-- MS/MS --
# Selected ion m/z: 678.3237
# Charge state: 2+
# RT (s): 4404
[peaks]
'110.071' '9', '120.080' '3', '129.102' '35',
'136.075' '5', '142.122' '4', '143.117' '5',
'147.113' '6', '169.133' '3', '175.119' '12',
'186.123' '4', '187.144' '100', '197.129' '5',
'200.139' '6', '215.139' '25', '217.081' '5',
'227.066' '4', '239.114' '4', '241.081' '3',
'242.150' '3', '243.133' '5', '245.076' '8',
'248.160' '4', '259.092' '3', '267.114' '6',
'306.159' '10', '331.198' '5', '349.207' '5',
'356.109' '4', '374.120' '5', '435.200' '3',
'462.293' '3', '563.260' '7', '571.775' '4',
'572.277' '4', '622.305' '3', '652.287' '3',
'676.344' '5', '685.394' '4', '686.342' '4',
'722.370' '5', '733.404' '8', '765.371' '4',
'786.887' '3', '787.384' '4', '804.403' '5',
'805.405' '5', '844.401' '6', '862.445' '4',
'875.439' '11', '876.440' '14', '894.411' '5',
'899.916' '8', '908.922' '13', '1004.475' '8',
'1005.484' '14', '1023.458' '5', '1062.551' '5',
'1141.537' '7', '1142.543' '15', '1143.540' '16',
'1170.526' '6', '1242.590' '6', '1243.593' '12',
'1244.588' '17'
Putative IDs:
  GKFEELMVC[Carbamidomethyl]SR, probability 90%
Precursor error: -3.3 ppm; Share of listed intensity explained: 8%; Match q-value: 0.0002; Source protein: Huntingtin-interacting protein 1 (Hip1, Q8VD75); Location: 890-900; Species: Mus musculus; Neutral mass: 1354.633 Da; Order not shown by the fragments: G1-K2, M7-S10
Fragment assignments: 175.119 y1 | 652.287 y5 | 765.371 y6 | 894.411 y7 | 1023.458 y8 | 1170.526 y9 | 186.123 b2 | 686.342 b6-H2O | 120.080 imm. F
Probably co-isolated: TLEDEAKTHEAQIQEMR, charge 3, m/z 676.99; its peaks: 215.139 b2 | 306.159 y2 | 435.200 y3 | 563.260 y4 | 676.344 y5 | 787.384 b7 | 804.403 y6 | 875.439 y7 | 1004.475 y8 | 1141.537 y9 | 1242.590 y10

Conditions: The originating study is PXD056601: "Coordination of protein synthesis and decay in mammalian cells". Sample: Mus musculus. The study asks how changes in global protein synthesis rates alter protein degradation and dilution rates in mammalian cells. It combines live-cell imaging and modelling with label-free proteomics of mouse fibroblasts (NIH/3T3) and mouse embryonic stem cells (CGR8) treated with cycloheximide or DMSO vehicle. Proteins were cut into peptides with trypsin. Fragmentation was carried out by HCD, with Orbitrap Exploris 480 as the instrument.